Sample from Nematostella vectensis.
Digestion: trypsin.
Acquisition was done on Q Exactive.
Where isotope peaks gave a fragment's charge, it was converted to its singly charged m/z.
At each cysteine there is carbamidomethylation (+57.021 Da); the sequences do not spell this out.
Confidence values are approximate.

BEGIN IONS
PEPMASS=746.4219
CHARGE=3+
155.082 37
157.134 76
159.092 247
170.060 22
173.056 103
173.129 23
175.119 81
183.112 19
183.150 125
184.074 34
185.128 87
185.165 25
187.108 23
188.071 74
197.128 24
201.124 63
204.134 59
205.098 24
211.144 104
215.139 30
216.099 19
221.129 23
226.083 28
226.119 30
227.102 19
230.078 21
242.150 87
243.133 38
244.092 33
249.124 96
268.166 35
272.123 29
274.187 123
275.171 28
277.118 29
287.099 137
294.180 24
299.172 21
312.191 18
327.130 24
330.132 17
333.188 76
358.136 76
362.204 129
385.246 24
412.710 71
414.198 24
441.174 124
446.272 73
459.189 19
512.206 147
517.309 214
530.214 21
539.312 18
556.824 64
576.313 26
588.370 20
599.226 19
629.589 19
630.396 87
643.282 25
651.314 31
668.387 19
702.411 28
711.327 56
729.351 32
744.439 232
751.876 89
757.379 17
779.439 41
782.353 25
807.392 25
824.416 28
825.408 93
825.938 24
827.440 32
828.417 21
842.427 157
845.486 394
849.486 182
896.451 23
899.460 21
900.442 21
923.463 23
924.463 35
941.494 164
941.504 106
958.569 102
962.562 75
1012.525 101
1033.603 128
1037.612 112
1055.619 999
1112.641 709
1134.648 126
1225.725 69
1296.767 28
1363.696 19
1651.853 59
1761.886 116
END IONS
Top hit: LANDDVTLVALGPLTNLALASR
Assignment confidence: 0.99
Modified residues: none | Precursor error: +0.5 ppm | Explained intensity: 59% | Protein's organism: Nematostella vectensis | Order taken from the database: L1-A2, D5-L8, A20-S21
Ions assigned:
1055.619 y10
1112.641 y11
845.486 y8
744.439 y7
517.309 y5
941.494 b9
842.427 b8
183.150 int PL-CO
1037.612 y10-H2O
211.144 int PL
958.569 y9
1012.525 b10
825.408 b8-NH3
185.128 b2
242.150 int ALG
630.396 y6
175.119 y1
157.134 a2
333.188 y3
446.272 y4
1225.725 y12
556.824 y11++
201.124 int VT
711.327 b7-H2O
155.082 int GP
268.166 int LGP
924.463 b9-NH3
215.139 int TL
1296.767 y13
824.416 b8-H2O
294.180 int PLT-H2O
197.128 int TL-H2O
414.198 b4
385.246 int TLVA
173.129 int VT-CO
299.172 b3
230.078 int ND
216.099 int TN
183.112 int VT-H2O
312.191 int PLT
330.132 int DDV